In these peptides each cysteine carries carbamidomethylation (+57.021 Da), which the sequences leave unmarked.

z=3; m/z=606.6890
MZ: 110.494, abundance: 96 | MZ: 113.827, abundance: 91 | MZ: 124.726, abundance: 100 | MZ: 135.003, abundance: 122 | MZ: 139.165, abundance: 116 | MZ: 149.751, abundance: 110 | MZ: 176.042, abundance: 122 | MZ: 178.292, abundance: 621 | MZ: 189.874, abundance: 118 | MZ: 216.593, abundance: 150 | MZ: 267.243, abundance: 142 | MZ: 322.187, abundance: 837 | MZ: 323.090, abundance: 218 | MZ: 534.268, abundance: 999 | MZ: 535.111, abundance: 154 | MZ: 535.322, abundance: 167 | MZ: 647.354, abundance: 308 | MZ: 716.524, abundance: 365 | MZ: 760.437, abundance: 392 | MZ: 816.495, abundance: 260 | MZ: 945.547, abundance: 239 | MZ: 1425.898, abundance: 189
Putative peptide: ELPQPLVPALLLPDFR, 90%
Mods: none | Chemical formula: C87H140N20O22 | Calculated mass: 1817.0451 Da | Cleavages seen: 5 of 15 | Organism: Mus musculus | Observed mass: 1817.045 Da
Marked peaks: 322.187 = y2, 534.268 = y4, 647.354 = y5, 760.437 = y6, 945.547 = b9, 535.322 = internal PQPLV

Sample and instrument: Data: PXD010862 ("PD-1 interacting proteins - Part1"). Sample origin: Mus musculus. Recorded for this sample: material: CD4+ effector T cells; extract: Strep-Tactin affinity purification of PD-1 complexes. Peptides were generated by digestion with trypsin. Spectra from Orbitrap Fusion Lumos. Charge deconvolution was applied to those fragments whose charge was readable.